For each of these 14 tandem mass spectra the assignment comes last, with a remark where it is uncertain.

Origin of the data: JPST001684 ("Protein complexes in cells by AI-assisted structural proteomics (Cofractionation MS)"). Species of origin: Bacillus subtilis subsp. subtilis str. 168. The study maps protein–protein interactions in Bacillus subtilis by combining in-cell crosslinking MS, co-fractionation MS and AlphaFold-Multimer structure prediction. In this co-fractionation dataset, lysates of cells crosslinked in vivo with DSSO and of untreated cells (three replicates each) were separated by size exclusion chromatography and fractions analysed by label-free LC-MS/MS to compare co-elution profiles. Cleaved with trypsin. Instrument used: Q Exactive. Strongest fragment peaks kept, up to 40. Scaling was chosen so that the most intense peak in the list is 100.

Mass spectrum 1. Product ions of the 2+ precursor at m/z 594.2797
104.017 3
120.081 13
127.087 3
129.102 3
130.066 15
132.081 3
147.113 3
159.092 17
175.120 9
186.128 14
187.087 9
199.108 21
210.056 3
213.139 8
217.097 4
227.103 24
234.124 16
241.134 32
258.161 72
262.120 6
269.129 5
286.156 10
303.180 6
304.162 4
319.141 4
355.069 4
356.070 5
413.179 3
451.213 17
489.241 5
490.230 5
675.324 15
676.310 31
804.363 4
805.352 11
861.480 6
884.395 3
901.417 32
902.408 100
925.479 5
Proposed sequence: WVPEWGEQ[+0.9840]R 0.65; else WVPEWGEQR as its M+1 isotope 0.05; else other 0.30
Neutral mass: 1186.545 Da
Fragment matches for the leading candidate:
104.017 3 ?
120.081 13 ?
127.087 3 ?
129.102 3 ?
130.066 15 ?
132.081 3 ?
147.113 3 ?
159.092 17 imm(W)
175.120 9 y(1)
186.128 14 ?
187.087 9 ?
199.108 21 internal PE-CO
210.056 3 ?
213.139 8 ?
217.097 4 ?
227.103 24 internal PE
234.124 16 ?
241.134 32 ?
258.161 72 a(2)
262.120 6 ?
269.129 5 ?
286.156 10 b(2)
303.180 6 ?
304.162 4 y(2)
319.141 4 ?
355.069 4 ?
356.070 5 ?
413.179 3 ?
451.213 17 ?
489.241 5 ?
490.230 5 y(4)
675.324 15 ?
676.310 31 y(5)
804.363 4 ?
805.352 11 y(6)
861.480 6 ?
884.395 3 b(7)
901.417 32 ?
902.408 100 y(7)
925.479 5 ?

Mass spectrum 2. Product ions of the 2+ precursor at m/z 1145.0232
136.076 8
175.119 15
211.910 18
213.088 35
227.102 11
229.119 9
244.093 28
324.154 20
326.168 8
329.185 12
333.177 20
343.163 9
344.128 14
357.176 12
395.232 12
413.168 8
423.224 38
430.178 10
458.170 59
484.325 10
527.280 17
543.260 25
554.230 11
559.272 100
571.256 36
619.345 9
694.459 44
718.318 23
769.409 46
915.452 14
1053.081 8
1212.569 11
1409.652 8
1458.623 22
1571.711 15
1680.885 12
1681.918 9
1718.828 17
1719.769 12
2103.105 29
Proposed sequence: PDMNIFIMDEEGQPLPEGEK 0.99
Mods: none; Formula: C99H153N23O35S2; Species: Bacillus subtilis; Neutral mass: 2288.032 Da
Fragment matches:
136.076 8 ?
175.119 15 ?
211.910 18 ?
213.088 35 b(2)
227.102 11 internal PE
229.119 9 ?
244.093 28 ?
324.154 20 ?
326.168 8 ?
329.185 12 ?
333.177 20 y(3)
343.163 9 ?
344.128 14 b(3)
357.176 12 ?
395.232 12 ?
413.168 8 internal PEGE
423.224 38 ?
430.178 10 a(4)
458.170 59 b(4)
484.325 10 ?
527.280 17 ?
543.260 25 a(5)
554.230 11 b(5)-NH3
559.272 100 y(5)
571.256 36 b(5)
619.345 9 ?
694.459 44 ?
718.318 23 b(6)
769.409 46 y(7)
915.452 14 ?
1053.081 8 ?
1212.569 11 y(11)
1409.652 8 ?
1458.623 22 y(13)
1571.711 15 y(14)
1680.885 12 ?
1681.918 9 ?
1718.828 17 ?
1719.769 12 ?
2103.105 29 ?

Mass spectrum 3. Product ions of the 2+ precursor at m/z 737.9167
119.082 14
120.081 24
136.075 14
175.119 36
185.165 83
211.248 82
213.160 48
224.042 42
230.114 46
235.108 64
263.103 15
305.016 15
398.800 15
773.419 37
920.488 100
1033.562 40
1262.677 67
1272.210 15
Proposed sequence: VITQLFE[+14.0157]ENLVR 0.20; else VITQLFEE[+14.0157]NLVR 0.20; else other 0.60
Neutral mass: 1473.819 Da
Fragment matches for the leading candidate:
119.082 14 ?
120.081 24 imm(F)
136.075 14 ?
175.119 36 y(1)
185.165 83 a(2)
211.248 82 ?
213.160 48 b(2)
224.042 42 ?
230.114 46 internal TQ
235.108 64 ?
263.103 15 ?
305.016 15 ?
398.800 15 ?
773.419 37 y(6)
920.488 100 y(7)
1033.562 40 y(8)
1262.677 67 y(10)
1272.210 15 ?

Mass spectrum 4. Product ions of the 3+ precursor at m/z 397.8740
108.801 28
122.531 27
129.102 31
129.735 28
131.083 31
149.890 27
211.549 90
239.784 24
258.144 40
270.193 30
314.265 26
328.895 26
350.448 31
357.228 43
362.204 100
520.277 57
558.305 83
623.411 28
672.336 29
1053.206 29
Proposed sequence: RLSSNNSASQK 0.99
Mods: none; Formula: C46H82N18O19; Species: Bacillus subtilis; Neutral mass: 1190.600 Da; Peptide ends: one end was not made by the enzyme
Fragment matches:
108.801 28 ?
122.531 27 ?
129.102 31 y(1)-H2O
129.735 28 ?
131.083 31 ?
149.890 27 ?
211.549 90 ?
239.784 24 ?
258.144 40 y(2)-NH3
270.193 30 b(2)
314.265 26 ?
328.895 26 ?
350.448 31 ?
357.228 43 b(3)
362.204 100 y(3)
520.277 57 y(5)
558.305 83 b(5)
623.411 28 ?
672.336 29 b(6)
1053.206 29 ?

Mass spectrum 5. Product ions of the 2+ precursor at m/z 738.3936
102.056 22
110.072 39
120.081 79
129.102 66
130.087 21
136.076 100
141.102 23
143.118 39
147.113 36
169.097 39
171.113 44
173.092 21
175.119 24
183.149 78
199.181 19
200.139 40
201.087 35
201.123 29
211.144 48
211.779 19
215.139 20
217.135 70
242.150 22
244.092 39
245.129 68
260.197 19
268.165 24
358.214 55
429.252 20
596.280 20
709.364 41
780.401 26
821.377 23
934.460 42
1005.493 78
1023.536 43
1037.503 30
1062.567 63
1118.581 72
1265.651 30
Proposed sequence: IPFLAIEDC[+71.0371]IE[+14.0157]K 0.15; else IPFLAIE[+14.0157]DC[+71.0371]IEK 0.15; else IPFLAIED[+14.0157]C[+71.0371]IEK 0.05; else other 0.65
Neutral mass: 1474.773 Da
Fragment matches for the leading candidate:
102.056 22 imm(E)
110.072 39 ?
120.081 79 imm(F)
129.102 66 y(1)-H2O
130.087 21 y(1)-NH3
136.076 100 ?
141.102 23 ?
143.118 39 ?
147.113 36 y(1)
169.097 39 ?
171.113 44 ?
173.092 21 ?
175.119 24 ?
183.149 78 a(2)
199.181 19 ?
200.139 40 ?
201.087 35 ?
201.123 29 ?
211.144 48 b(2)
211.779 19 ?
215.139 20 ?
217.135 70 ?
242.150 22 ?
244.092 39 ?
245.129 68 ?
260.197 19 ?
268.165 24 ?
358.214 55 b(3)
429.252 20 internal PFLA
596.280 20 ?
709.364 41 ?
780.401 26 ?
821.377 23 y(6)
934.460 42 y(7)
1005.493 78 y(8)
1023.536 43 ?
1037.503 30 ?
1062.567 63 ?
1118.581 72 y(9)
1265.651 30 y(10)

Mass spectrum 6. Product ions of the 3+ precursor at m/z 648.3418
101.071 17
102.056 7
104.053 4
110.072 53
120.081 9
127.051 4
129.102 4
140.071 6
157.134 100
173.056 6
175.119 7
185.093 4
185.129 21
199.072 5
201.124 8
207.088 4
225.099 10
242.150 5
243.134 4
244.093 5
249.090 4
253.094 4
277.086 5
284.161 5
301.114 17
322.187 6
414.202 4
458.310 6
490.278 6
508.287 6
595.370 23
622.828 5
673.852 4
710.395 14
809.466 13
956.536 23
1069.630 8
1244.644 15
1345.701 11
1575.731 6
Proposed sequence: not identified
Neutral mass: 1942.004 Da

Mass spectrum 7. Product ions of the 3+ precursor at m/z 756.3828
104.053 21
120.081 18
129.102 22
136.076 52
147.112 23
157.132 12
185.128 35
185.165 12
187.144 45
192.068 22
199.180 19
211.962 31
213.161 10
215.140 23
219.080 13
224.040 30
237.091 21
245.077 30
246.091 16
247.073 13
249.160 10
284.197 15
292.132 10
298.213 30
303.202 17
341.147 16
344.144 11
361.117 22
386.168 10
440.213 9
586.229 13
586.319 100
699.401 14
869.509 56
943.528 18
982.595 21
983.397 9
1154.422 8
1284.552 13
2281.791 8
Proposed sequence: QHGMNNINM[+15.9949]DLIIGLPGEGVK as its M+1 isotope 0.45; else QHGM[+15.9949]NNINMDLIIGLPGEGVK as its M+1 isotope 0.40
Species: Bacillus subtilis; Neutral mass: 2266.127 Da (M+1 peak)
Fragment matches for the leading candidate:
104.053 21 imm(M)
120.081 18 ?
129.102 22 y(1)-H2O
136.076 52 ?
147.112 23 y(1)
157.132 12 ?
185.128 35 ?
185.165 12 ?
187.144 45 ?
192.068 22 ?
199.180 19 ?
211.962 31 ?
213.161 10 ?
215.140 23 ?
219.080 13 b(4)-NH3^2+
224.040 30 ?
237.091 21 ?
245.077 30 ?
246.091 16 ?
247.073 13 ?
249.160 10 ?
284.197 15 internal IIG
292.132 10 ?
298.213 30 ?
303.202 17 y(3)
341.147 16 internal PGEG
344.144 11 ?
361.117 22 ?
386.168 10 ?
440.213 9 internal PGEGV
586.229 13 b(10)^2+
586.319 100 y(6)
699.401 14 y(7)
869.509 56 y(9)
943.528 18 ?
982.595 21 y(10)
983.397 9 ?
1154.422 8 b(10)-NH3
1284.552 13 b(11)
2281.791 8 ?

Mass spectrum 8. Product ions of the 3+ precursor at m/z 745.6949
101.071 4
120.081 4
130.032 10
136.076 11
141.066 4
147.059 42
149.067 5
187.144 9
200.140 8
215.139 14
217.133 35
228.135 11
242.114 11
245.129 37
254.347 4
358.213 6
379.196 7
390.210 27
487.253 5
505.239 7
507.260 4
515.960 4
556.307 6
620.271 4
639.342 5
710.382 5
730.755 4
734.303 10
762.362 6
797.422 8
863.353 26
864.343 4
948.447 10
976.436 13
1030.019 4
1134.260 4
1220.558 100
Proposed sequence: QVVSAATAC[+71.0371]IPFLENDDSNR[+14.0157] 0.35; else other 0.65
Neutral mass: 2234.063 Da
Fragment matches:
101.071 4 a(1)
120.081 4 imm(F)
130.032 10 ?
136.076 11 ?
141.066 4 ?
147.059 42 ?
149.067 5 ?
187.144 9 ?
200.140 8 a(2)
215.139 14 ?
217.133 35 internal PF-CO
228.135 11 b(2)
242.114 11 ?
245.129 37 internal PF
254.347 4 ?
358.213 6 internal IPF
379.196 7 ?
390.210 27 y(3)
487.253 5 internal PFLE
505.239 7 y(4)
507.260 4 ?
515.960 4 ?
556.307 6 b(6)
620.271 4 y(5)
639.342 5 b(7)-H2O
710.382 5 b(8)-H2O
730.755 4 ?
734.303 10 y(6)
762.362 6 ?
797.422 8 ?
863.353 26 y(7)
864.343 4 ?
948.447 10 ?
976.436 13 y(8)
1030.019 4 ?
1134.260 4 ?
1220.558 100 y(10)

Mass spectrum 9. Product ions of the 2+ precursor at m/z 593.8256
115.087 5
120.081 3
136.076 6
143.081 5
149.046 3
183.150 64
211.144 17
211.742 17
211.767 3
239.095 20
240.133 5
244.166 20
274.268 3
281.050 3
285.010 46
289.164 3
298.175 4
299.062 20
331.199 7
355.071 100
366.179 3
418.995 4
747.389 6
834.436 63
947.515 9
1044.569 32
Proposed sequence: AAPISTQTLQ[+0.9840]R 0.40; else AAPISTQ[+0.9840]TLQR 0.30; else other 0.30
Neutral mass: 1185.637 Da
Fragment matches for the leading candidate:
115.087 5 a(2)
120.081 3 ?
136.076 6 ?
143.081 5 b(2)
149.046 3 ?
183.150 64 ?
211.144 17 ?
211.742 17 ?
211.767 3 ?
239.095 20 ?
240.133 5 b(3)
244.166 20 ?
274.268 3 ?
281.050 3 ?
285.010 46 ?
289.164 3 ?
298.175 4 internal PIS
299.062 20 ?
331.199 7 ?
355.071 100 ?
366.179 3 ?
418.995 4 ?
747.389 6 y(6)
834.436 63 y(7)
947.515 9 y(8)
1044.569 32 y(9)

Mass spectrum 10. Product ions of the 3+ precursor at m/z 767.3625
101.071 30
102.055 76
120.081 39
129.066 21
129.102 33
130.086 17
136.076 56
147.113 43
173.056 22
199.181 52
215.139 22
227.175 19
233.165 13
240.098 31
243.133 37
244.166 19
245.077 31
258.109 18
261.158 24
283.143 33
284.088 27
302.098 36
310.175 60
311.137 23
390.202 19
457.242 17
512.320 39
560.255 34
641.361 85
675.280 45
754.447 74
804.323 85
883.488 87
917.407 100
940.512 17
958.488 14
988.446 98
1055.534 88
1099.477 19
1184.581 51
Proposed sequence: ERLIELEGDEQALEDCFYK 0.90
Species: Bacillus subtilis; Neutral mass: 2299.066 Da
Fragment matches:
101.071 30 imm(Q)
102.055 76 a(1)
120.081 39 imm(F)
129.066 21 ?
129.102 33 y(1)-H2O
130.086 17 y(1)-NH3
136.076 56 imm(Y)
147.113 43 y(1)
173.056 22 internal GD
199.181 52 internal LI-CO
215.139 22 internal IE-CO
227.175 19 internal LI
233.165 13 ?
240.098 31 internal EQ-H2O
243.133 37 internal IE
244.166 19 ?
245.077 31 internal DE
258.109 18 internal EQ
261.158 24 ?
283.143 33 internal FY-CO
284.088 27 internal EGD-H2O
302.098 36 internal EGD
310.175 60 y(2)
311.137 23 internal FY
390.202 19 ?
457.242 17 y(3)
512.320 39 b(4)
560.255 34 y(4)
641.361 85 b(5)
675.280 45 y(5)
754.447 74 b(6)
804.323 85 y(6)
883.488 87 b(7)
917.407 100 y(7)
940.512 17 b(8)
958.488 14 ?
988.446 98 y(8)
1055.534 88 b(9)
1099.477 19 y(9)-NH3
1184.581 51 b(10)

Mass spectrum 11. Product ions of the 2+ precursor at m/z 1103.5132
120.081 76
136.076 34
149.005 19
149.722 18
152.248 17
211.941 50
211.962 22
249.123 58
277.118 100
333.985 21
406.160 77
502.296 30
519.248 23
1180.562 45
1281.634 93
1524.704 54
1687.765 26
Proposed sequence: FEELYNETATYIDDLAE[+14.0157]R 0.35; else other 0.65
Neutral mass: 2205.012 Da
Fragment matches:
120.081 76 imm(F)
136.076 34 imm(Y)
149.005 19 ?
149.722 18 ?
152.248 17 ?
211.941 50 ?
211.962 22 ?
249.123 58 a(2)
277.118 100 b(2)
333.985 21 ?
406.160 77 b(3)
502.296 30 y(4)
519.248 23 b(4)
1180.562 45 y(10)
1281.634 93 y(11)
1524.704 54 y(13)
1687.765 26 y(14)

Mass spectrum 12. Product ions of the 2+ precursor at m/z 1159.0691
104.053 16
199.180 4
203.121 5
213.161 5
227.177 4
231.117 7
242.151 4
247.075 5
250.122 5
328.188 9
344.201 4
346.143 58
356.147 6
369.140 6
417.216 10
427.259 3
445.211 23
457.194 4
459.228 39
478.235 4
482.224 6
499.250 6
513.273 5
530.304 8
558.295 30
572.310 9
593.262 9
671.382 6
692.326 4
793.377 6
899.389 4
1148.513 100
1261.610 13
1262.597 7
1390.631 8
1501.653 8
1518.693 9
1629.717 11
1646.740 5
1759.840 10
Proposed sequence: VDMVLIQQEIPEETVDEVCK 0.90
Species: Bacillus subtilis; Neutral mass: 2316.124 Da
Fragment matches:
104.053 16 imm(M)
199.180 4 internal LI-CO
203.121 5 internal MV-CO
213.161 5 internal VL
227.177 4 internal LI
231.117 7 internal MV
242.151 4 internal IQ
247.075 5 internal DM
250.122 5 y(2)
328.188 9 ?
344.201 4 internal MVL
346.143 58 b(3)
356.147 6 internal PEE
369.140 6 ?
417.216 10 a(4)
427.259 3 ?
445.211 23 b(4)
457.194 4 internal PEET
459.228 39 internal DMVL
478.235 4 y(4)
482.224 6 ?
499.250 6 internal IQQE
513.273 5 ?
530.304 8 a(5)
558.295 30 b(5)
572.310 9 ?
593.262 9 y(5)
671.382 6 b(6)
692.326 4 y(6)
793.377 6 y(7)
899.389 4 ?
1148.513 100 y(10)
1261.610 13 y(11)
1262.597 7 ?
1390.631 8 y(12)
1501.653 8 y(13)-NH3
1518.693 9 y(13)
1629.717 11 y(14)-NH3
1646.740 5 y(14)
1759.840 10 y(15)

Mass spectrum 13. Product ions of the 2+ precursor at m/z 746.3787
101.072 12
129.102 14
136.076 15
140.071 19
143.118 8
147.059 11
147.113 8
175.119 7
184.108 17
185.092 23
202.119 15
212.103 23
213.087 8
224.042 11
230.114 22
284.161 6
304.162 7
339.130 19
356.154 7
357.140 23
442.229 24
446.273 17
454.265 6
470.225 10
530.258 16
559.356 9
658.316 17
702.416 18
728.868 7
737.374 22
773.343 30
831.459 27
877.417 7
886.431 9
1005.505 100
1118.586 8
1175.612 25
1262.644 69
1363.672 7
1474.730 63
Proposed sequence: QTSGIC[+71.0371]EE[+14.0157]LRE[+14.0157]K 0.25; else QTSGIC[+71.0371]EE[+14.0157]LR[+14.0157]EK 0.15; else other 0.60
Neutral mass: 1490.743 Da
Fragment matches for the leading candidate:
101.072 12 a(1)
129.102 14 y(1)-H2O
136.076 15 ?
140.071 19 ?
143.118 8 ?
147.059 11 ?
147.113 8 y(1)
175.119 7 ?
184.108 17 ?
185.092 23 ?
202.119 15 a(2)
212.103 23 b(2)-H2O
213.087 8 b(2)-NH3
224.042 11 ?
230.114 22 b(2)
284.161 6 ?
304.162 7 ?
339.130 19 ?
356.154 7 b(4)-H2O
357.140 23 b(4)-NH3
442.229 24 ?
446.273 17 y(3)
454.265 6 ?
470.225 10 b(5)-NH3
530.258 16 ?
559.356 9 y(4)
658.316 17 ?
702.416 18 y(5)
728.868 7 ?
737.374 22 parent-H2O^2+
773.343 30 ?
831.459 27 y(6)
877.417 7 ?
886.431 9 ?
1005.505 100 y(7)
1118.586 8 y(8)
1175.612 25 y(9)
1262.644 69 y(10)
1363.672 7 ?
1474.730 63 ?

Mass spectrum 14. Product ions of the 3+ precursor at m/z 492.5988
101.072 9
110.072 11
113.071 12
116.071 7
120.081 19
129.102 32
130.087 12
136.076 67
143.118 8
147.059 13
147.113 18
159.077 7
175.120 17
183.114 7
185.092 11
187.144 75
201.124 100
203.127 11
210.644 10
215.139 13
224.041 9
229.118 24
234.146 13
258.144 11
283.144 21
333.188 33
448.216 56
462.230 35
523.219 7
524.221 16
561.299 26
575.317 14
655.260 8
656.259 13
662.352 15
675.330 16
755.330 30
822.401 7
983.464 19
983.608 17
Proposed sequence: E[+14.0157]RVIGSGTTLDSAR 0.25; else ER[+14.0157]VIGSGTTLDSAR 0.15; else other 0.60
Neutral mass: 1474.775 Da
Fragment matches for the leading candidate:
101.072 9 ?
110.072 11 ?
113.071 12 ?
116.071 7 a(1)
120.081 19 ?
129.102 32 ?
130.087 12 ?
136.076 67 ?
143.118 8 ?
147.059 13 ?
147.113 18 ?
159.077 7 ?
175.120 17 y(1)
183.114 7 ?
185.092 11 ?
187.144 75 ?
201.124 100 ?
203.127 11 ?
210.644 10 ?
215.139 13 ?
224.041 9 ?
229.118 24 ?
234.146 13 ?
258.144 11 internal IGS
283.144 21 b(2)-NH3
333.188 33 y(3)
448.216 56 y(4)
462.230 35 ?
523.219 7 ?
524.221 16 ?
561.299 26 y(5)
575.317 14 ?
655.260 8 ?
656.259 13 ?
662.352 15 y(6)
675.330 16 ?
755.330 30 ?
822.401 7 ?
983.464 19 ?
983.608 17 ?